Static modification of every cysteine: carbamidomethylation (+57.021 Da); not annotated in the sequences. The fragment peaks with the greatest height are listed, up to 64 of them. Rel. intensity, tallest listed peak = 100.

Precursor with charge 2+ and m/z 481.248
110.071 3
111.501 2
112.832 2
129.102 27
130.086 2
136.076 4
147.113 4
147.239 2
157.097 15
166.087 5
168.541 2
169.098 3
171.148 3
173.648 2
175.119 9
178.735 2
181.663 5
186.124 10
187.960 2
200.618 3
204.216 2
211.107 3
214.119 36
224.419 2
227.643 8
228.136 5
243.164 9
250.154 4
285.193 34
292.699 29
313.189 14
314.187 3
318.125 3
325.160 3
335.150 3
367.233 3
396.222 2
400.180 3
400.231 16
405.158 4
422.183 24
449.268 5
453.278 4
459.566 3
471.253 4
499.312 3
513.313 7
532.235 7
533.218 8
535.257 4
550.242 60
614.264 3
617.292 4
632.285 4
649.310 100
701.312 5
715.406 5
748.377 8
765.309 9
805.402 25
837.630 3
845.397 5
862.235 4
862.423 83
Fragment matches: 175.119 y1 +R, 335.150 y2 +C, 422.183 y3 +S, 550.242 y4 +Q, 649.310 y5 +V, 325.160 y5²⁺, 748.377 y6 +V, 805.402 y7 +G, 862.423 y8 +G, 157.097 b2 +VG, 214.119 b3 +G, 313.189 b4 +V, 318.125 y2-NH3, 405.158 y3-NH3, 532.235 y4-H2O, 533.218 y4-NH3, 632.285 y5-NH3, 845.397 y8-NH3, 129.102 a2, 186.124 a3, 285.193 a4, 228.136 internal-VQ
Proposed peptide: VGGVVQSCR, 0.99
PTMs: only the fixed ones | Molecular formula: C38H68N14O13S | Intensity explained: 72% | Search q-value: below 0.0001 | Protein match: Serine protease inhibitor Rv3364c (Rv3364c, O50393) | Species: Mycobacterium tuberculosis | Neutral mass: 960.481 Da | Order not fixed by the main ion series: none

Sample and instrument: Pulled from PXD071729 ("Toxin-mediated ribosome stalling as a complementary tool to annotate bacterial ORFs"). The sample under study is from Mycobacterium tuberculosis H37Rv. Enzyme used for proteolysis: trypsin. MS instrument: Orbitrap Eclipse.